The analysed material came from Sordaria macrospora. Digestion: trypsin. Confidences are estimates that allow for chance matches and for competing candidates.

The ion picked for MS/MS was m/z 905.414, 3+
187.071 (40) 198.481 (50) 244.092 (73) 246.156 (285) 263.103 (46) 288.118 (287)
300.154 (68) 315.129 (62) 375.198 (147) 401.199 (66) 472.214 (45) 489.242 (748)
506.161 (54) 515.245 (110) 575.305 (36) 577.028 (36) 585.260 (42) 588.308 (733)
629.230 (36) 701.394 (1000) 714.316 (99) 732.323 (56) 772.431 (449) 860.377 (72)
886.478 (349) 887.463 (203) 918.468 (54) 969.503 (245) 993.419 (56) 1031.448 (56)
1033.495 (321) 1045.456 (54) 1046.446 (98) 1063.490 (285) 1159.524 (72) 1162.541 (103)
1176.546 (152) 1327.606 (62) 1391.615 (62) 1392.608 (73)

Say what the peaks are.
int(GE) = 187.071, int(QD) = 244.092, y2 = 246.156, int(FD) = 263.103, b3 = 288.118, int(GEL) = 300.154, int(QDA) = 315.129, y3 = 375.198, b4 = 401.199, y4-NH3 = 472.214, y4 = 489.242, b5 = 515.245, b6-NH3 = 585.260, y5 = 588.308, y6 = 701.394, b7-NH3 = 732.323, y7 = 772.431, b8-NH3 = 860.377, y8 = 886.478, y9-CH4SO = 969.503, y9 = 1033.495, b10-H2O = 1045.456, b10-NH3 = 1046.446, b10 = 1063.490, b11-NH3 = 1159.524, y10 = 1162.541, b11 = 1176.546, y12 = 1391.615, y12 M+1 = 1392.608

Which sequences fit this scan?
1. TGELNSFQDALFDNEM[Oxidation]NALVNEAR (almost certain, 99%)

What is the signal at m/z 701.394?
Ion y6 is the peak at m/z 701.394: the last 6 residues (LVNEAR), charge 1+.

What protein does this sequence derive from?
leucine--tRNA ligase (SMACR_08166, A0A8S8ZKG9), residues 828 to 851.

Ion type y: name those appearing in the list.
y2, y3, y4, y5, y6, y7, y8, y9, y10 and y12.

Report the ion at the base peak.
m/z 701.394: y6, the last 6 residues (LVNEAR), charge 1+.